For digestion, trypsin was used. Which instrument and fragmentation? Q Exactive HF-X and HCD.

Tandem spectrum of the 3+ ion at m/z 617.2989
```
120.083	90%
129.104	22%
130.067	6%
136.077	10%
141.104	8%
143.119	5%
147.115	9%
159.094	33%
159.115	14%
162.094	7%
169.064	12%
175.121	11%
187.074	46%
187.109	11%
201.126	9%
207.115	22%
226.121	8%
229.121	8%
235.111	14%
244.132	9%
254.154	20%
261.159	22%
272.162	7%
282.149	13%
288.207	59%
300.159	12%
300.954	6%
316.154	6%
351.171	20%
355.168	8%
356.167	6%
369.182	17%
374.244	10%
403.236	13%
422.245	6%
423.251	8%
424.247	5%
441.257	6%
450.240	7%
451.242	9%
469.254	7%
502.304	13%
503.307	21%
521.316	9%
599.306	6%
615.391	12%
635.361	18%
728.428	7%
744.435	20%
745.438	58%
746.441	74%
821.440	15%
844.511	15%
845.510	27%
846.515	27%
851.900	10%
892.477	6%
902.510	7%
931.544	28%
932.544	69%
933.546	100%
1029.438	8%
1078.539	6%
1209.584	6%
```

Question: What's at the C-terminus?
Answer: Lysine, i.e. K.

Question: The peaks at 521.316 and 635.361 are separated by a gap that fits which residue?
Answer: The gap comes to 114.045. The residue that fits is asparagine (N), residue mass 114.043.

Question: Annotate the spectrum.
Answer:
* 120.083 = imm. F
* 129.104 = y1-H2O
* 136.077 = imm. Y
* 147.115 = y1
* 159.094 = imm. W
* 207.115 = a2
* 235.111 = b2
* 244.132 = y2-NH3
* 261.159 = y2
* 374.244 = y3
* 521.316 = y4
* 635.361 = y5
* 821.440 = y6
* 851.900 = y14^2
* 892.477 = y7
* 1029.438 = b9
* 1078.539 = y9
* 1209.584 = y10

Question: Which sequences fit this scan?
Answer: FSYDKMDAAWNFINK [0.99]

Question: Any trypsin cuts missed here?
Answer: Missed cleavage count: 1; located after K5.

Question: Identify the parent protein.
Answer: Valine--tRNA ligase (valS, A0AAW9KDL0, Carnobacterium maltaromaticum), residues 563 to 577.

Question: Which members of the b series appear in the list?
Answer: b2 and b9.

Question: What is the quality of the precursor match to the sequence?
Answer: Theory gives m/z 617.2908; the error is then +13.2 ppm.